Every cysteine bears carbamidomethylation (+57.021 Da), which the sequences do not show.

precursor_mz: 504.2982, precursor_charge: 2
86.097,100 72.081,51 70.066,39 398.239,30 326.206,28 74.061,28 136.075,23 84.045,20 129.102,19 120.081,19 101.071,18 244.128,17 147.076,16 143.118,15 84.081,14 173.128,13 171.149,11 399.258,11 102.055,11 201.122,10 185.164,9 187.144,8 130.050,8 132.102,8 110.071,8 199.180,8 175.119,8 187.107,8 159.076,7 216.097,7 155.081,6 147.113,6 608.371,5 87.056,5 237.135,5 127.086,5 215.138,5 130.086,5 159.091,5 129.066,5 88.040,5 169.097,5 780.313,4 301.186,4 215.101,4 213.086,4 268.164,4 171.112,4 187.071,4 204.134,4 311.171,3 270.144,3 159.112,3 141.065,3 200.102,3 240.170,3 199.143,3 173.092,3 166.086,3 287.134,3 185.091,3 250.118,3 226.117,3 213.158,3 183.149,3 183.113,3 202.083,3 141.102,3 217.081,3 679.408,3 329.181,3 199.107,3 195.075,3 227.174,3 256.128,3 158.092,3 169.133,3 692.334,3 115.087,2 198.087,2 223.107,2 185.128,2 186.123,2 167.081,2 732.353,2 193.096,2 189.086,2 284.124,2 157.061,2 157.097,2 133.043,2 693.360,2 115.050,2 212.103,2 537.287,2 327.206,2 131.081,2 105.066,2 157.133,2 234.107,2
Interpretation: ISQAPLPPGK, probability 0.99
Formula: C46H78N12O13
Precursor error: +0.7 ppm
Bonds covered: 7 of 9
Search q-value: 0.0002
Protein match: Titin isoform X1 (ttn.2, A0AC58GHF7)
Assignments:
mz,ion
70.066,Imm-P
84.045,Imm-Q-17
84.081,Imm-K-17
86.097,Imm-L/I
101.071,Imm-Q
129.102,y1-18
130.086,y1-17
147.113,y1
173.128,a2
183.113,b2-18
186.123,y2-18
187.107,y2-17
201.122,b2
204.134,y2
287.134,int(SQA)
301.186,y3
311.171,b3-18
329.181,b3
398.239,y4
608.371,y6
679.408,y7

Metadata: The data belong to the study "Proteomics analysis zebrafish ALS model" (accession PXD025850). Species of origin: Danio rerio. Recorded for this sample: material: whole larvae; time: 6 days post fertilization. Enzyme used for proteolysis: trypsin. Spectrometer: Q Exactive.